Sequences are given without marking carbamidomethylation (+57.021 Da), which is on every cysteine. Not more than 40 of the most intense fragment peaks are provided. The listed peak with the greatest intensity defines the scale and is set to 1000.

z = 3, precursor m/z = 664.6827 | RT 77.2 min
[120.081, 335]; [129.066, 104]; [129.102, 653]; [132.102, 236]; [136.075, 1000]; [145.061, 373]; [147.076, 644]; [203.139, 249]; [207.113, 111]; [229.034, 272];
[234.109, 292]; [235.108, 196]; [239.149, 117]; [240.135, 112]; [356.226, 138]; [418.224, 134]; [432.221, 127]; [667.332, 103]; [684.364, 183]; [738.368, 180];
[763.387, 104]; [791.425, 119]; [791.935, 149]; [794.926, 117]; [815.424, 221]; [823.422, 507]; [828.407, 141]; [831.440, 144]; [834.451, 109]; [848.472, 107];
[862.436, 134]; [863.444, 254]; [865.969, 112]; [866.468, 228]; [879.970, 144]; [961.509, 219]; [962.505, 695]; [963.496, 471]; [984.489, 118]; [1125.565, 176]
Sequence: KQVAEQFLNM[Oxidation]RGGLGLSGA (0.90)
Theoretical neutral mass: 1991.0258 Da | Error: +0.2 ppm | Intensity explained: 32% | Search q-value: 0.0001 | From protein: Cytochrome b-c1 complex subunit 2, mitochondrial (UQCRC2, P22695) | Organism: Homo sapiens | Observed mass: 1991.026 Da | Residues whose order the peaks leave open: K1-V3, A4-Q6, L8-G13, G18-A19
Fragment matches: b2-H2O(2+) (120.081); y2-H2O (129.066); y2 (147.076); y3 (234.109); b2-H2O (239.149); b2-NH3 (240.135); b3 (356.226); b6-NH3 (667.332); b6 (684.364); b13(2+) (738.368); b14(2+) (794.926); b15(2+) (823.422); b7 (831.440); b16(2+) (879.970)

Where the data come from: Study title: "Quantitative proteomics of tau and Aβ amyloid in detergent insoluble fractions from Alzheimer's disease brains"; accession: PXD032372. The sample was prepared from Homo sapiens. The protease here was Lys-N. Fragmentation by HCD; spectra measured on Orbitrap Eclipse.